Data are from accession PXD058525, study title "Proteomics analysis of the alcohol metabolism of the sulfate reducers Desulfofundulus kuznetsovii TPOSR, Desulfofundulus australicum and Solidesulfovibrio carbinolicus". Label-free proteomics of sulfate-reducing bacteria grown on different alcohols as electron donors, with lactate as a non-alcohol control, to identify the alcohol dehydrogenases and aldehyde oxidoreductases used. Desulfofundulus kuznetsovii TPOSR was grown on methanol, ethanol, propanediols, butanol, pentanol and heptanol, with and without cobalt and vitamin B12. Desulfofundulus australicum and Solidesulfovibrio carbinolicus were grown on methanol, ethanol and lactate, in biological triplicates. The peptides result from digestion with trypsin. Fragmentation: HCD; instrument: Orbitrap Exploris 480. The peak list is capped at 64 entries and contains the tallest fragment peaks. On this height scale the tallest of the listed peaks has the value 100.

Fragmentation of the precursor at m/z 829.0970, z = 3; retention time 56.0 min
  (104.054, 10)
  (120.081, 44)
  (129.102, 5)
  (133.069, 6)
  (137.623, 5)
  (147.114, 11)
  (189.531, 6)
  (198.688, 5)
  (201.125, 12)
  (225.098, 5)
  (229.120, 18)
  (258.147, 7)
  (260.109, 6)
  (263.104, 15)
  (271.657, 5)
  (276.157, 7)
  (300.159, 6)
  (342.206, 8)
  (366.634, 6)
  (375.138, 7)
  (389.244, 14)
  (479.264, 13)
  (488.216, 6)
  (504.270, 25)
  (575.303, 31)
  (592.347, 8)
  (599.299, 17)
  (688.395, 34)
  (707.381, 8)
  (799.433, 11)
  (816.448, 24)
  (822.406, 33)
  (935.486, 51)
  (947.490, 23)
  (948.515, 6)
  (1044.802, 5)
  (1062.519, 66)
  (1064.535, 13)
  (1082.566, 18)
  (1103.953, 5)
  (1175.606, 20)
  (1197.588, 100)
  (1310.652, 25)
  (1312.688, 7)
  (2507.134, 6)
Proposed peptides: {"DLLHIDDLFDLLDMQLADLEK": "99%"}
Mods: none
Formula: C111H177N25O37S
Precursor mass error: +9.4 ppm
Matched intensity: 90%
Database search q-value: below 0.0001
Measured neutral mass: 2484.269 Da
Residues the ladder does not order: D1-L2
Peak identities: y1+ (147.11), y2+ (276.16), y3+ (389.24), y4+ (504.27), y5+ (575.30), y6+ (688.40), y7+ (816.45), y8+ (947.49), y9+ (1062.52), y10+ (1175.61), b2+ (229.12), b3+ (342.21), b4+ (479.26), b5+ (592.35), b6+ (707.38), b7+ (822.41), b8+ (935.49), b9+ (1082.57), b10+ (1197.59), b10++ (599.30), b11+ (1310.65), y1-H2O+ (129.10), y2-H2O+ (258.15), y7-NH3+ (799.43), b9-H2O+ (1064.54), a2+ (201.13), internal-MQ (260.11), internal-FD (263.10), internal-LAD (300.16), internal-DMQ (375.14), M immonium (104.05), F immonium (120.08)